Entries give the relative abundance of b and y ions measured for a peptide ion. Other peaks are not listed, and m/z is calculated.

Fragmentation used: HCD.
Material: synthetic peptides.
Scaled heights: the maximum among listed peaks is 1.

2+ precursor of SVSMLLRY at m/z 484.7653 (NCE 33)
182.081=0.08 [y1] | 187.108=0.20 [b2] | 274.140=0.06 [b3] | 338.182=0.04 [y2] | 451.266=0.11 [y3]
564.350=0.19 [y4] | 695.391=0.13 [y5] | 782.423=1.00 [y6] | 787.449=0.01 [b7]

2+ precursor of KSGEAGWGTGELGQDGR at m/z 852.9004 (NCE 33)
175.119=0.09 [y1] | 216.134=0.08 [b2] | 232.140=0.70 [y2] | 273.156=0.03 [b3] | 347.167=0.09 [y3]
402.198=0.05 [b4] | 473.235=0.13 [b5] | 475.226=0.03 [y4] | 530.257=0.06 [b6] | 532.247=0.24 [y5]
645.331=0.24 [y6] | 716.336=0.12 [b7] | 773.358=0.04 [b8] | 774.374=0.08 [y7] | 831.396=0.31 [y8]
874.405=0.03 [b9] | 932.443=0.24 [y9] | 989.465=1.00 [y10] | 1060.469=0.06 [b11] | 1173.553=0.03 [b12]
1175.544=0.37 [y11] | 1230.575=0.02 [b13] | 1232.565=0.67 [y12] | 1303.603=0.43 [y13] | 1432.645=0.07 [y14]
1473.661=0.09 [b15] | 1489.667=0.23 [y15] | 1576.699=0.41 [y16]

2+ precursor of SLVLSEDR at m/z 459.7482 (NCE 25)
175.119=0.05 [y1] | 201.123=0.67 [b2] | 290.146=0.05 [y2] | 300.192=0.33 [b3] | 310.156=0.01 [y5^2]
359.690=0.10 [y6^2] | 413.276=0.03 [b4] | 419.188=0.06 [y3] | 506.221=0.64 [y4] | 619.305=1.00 [y5]
718.373=0.88 [y6]

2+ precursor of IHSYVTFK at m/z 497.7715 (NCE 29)
147.113=0.16 [y1] | 251.150=0.51 [b2] | 294.181=0.15 [y2] | 338.182=0.05 [b3] | 395.229=0.15 [y3]
441.229=1.00 [y7^2] | 494.297=0.06 [y4] | 501.246=0.02 [b4] | 600.314=0.03 [b5] | 657.361=0.10 [y5]
701.362=0.03 [b6] | 744.393=0.73 [y6] | 881.452=0.07 [y7]

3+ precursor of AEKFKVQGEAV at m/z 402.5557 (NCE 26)
118.086=1.00 [y1] | 189.123=0.12 [y2] | 201.087=0.45 [b2] | 329.182=0.08 [b3] | 416.240=0.04 [b7^2]
444.751=0.23 [b8^2] | 476.250=0.14 [b4] | 509.272=0.34 [b9^2] | 544.790=0.52 [b10^2] | 604.345=0.06 [b5]
703.414=0.10 [b6] | 831.472=0.08 [b7] | 888.494=0.41 [b8] | 1017.536=0.10 [b9]

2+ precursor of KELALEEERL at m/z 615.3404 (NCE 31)
132.102=0.04 [y1] | 258.145=0.10 [b2] | 288.203=0.05 [y2] | 371.229=0.06 [b3] | 417.246=0.18 [y3]
442.266=0.10 [b4] | 546.288=0.12 [y4] | 549.793=0.05 [b9^2] | 675.331=0.36 [y5] | 788.415=0.39 [y6]
859.452=0.70 [y7] | 972.536=1.00 [y8] | 1101.579=0.65 [y9]

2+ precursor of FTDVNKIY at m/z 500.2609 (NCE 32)
182.081=1.00 [y1] | 249.123=0.71 [b2] | 295.165=0.13 [y2] | 353.182=0.10 [b6^2] | 364.150=0.46 [b3]
423.260=0.39 [y3] | 463.219=0.15 [b4] | 537.303=0.36 [y4] | 577.262=0.15 [b5] | 636.372=0.24 [y5]
705.357=0.18 [b6] | 751.398=0.54 [y6] | 818.441=0.31 [b7] | 852.446=0.34 [y7]

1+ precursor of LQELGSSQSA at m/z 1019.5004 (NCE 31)
177.087=0.03 [y2] | 242.150=0.70 [b2] | 305.146=0.07 [y3] | 371.193=1.00 [b3] | 392.178=0.06 [y4]
484.277=0.13 [b4] | 536.231=0.08 [y6] | 541.298=0.11 [b5] | 628.330=0.06 [b6] | 649.315=0.15 [y7]
715.362=0.04 [b7]

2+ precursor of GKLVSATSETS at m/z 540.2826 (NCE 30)
106.050=0.50 [y1] | 186.124=0.45 [b2] | 207.098=1.00 [y2] | 299.208=0.17 [b3] | 336.140=0.04 [y3]
398.276=0.58 [b4] | 423.172=0.03 [y4] | 485.308=0.11 [b5] | 487.761=0.12 [b10^2] | 524.220=0.07 [y5]
556.345=0.19 [b6] | 595.257=0.03 [y6] | 657.393=0.18 [b7] | 682.289=0.08 [y7] | 744.425=0.14 [b8]
873.468=0.57 [b9] | 974.515=0.15 [b10]

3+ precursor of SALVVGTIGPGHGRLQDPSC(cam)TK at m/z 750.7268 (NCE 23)
159.076=0.02 [b2] | 272.160=0.25 [b3] | 371.229=0.30 [b4] | 470.297=0.13 [b5] | 527.319=0.02 [b6]
581.288=0.03 [y10^2] | 592.276=0.20 [y5] | 628.366=0.03 [b7] | 678.328=0.03 [y12^2] | 726.854=0.20 [y13^2]
755.365=0.52 [y14^2] | 811.907=0.15 [y15^2] | 829.952=0.18 [b17^2] | 862.431=0.20 [y16^2] | 890.942=1.00 [y17^2]
940.476=0.89 [y18^2] | 990.010=0.23 [y19^2] | 1046.552=0.05 [y20^2] | 1052.534=0.02 [b21^2]

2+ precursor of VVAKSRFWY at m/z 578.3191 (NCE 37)
182.081=0.18 [y1] | 199.144=0.24 [b2] | 443.732=0.07 [y6^2] | 479.251=0.05 [y7^2] | 528.785=0.04 [y8^2]
641.409=0.04 [b6] | 671.330=0.03 [y4] | 758.362=0.34 [y5] | 886.457=0.26 [y6] | 957.494=1.00 [y7]
1056.562=0.11 [y8]